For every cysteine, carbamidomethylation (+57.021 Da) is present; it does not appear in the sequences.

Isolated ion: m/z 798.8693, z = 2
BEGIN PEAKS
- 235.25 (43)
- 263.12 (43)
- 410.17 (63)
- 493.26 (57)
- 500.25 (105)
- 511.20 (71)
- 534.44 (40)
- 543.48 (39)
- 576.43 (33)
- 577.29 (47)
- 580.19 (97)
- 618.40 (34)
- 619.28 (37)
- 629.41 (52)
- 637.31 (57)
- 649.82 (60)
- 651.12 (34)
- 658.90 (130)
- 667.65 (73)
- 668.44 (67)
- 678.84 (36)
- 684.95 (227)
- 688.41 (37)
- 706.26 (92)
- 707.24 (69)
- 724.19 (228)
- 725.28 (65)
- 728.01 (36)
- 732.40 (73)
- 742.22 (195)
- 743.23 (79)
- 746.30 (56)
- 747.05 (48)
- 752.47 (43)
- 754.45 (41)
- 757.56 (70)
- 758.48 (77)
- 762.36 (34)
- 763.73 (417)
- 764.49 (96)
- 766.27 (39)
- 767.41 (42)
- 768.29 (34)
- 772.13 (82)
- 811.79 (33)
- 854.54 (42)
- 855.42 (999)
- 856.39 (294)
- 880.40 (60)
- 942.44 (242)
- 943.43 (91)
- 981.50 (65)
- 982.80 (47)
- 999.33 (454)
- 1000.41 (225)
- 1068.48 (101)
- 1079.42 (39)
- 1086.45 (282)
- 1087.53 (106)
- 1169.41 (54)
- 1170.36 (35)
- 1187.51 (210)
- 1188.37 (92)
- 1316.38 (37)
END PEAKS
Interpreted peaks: 500.25 -> y4 | 629.41 -> y5 | 758.48 -> y6 | 855.42 -> y7 | 942.44 -> y8 | 999.33 -> y9 | 1086.45 -> y10 | 1187.51 -> y11 | 263.12 -> b2 | 410.17 -> b3 | 511.20 -> b4 | 742.22 -> b7 | 981.50 -> y9-H2O | 1068.48 -> y10-H2O | 658.90 -> y12-H2O(2+) | 493.26 -> b4-H2O | 580.19 -> b5-H2O | 637.31 -> b6-H2O | 724.19 -> b7-H2O | 1079.42 -> b10-H2O | 725.28 -> b7-H2O+i | 743.23 -> b7+i | 856.39 -> y7+i | 943.43 -> y8+i | 1000.41 -> y9+i | 1087.53 -> y10+i | 1188.37 -> y11+i
Candidates:
* DFFTSGSPEETAFR[Label:13C(6)] - 99%
Modified residues: a heavy SILAC label on R14; Chemical formula: C65[13C]6H99N17O25; Share of listed intensity explained: 65%; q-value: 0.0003; Protein: Dynamin-like GTPase OPA1, mitochondrial (OPA1, O60313); Protein's organism: Homo sapiens; Measured neutral mass: 1595.724 Da; Residues whose order the peaks leave open: D1-F2, T11-R14

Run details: Organism(s): Homo sapiens. Conditions of this sample: strain: RPE-1; material: cell lysate; extract: GFP nanotrap immunoprecipitation; silac channels: GFP (light), GFP-SNX3 (medium), GFP-SNX12 (heavy). Proteins were subjected to digestion with trypsin. Mass spectrometer: LTQ Orbitrap Velos. Fragmentation method: CID. Fragment m/z values are accurate only to about 0.5.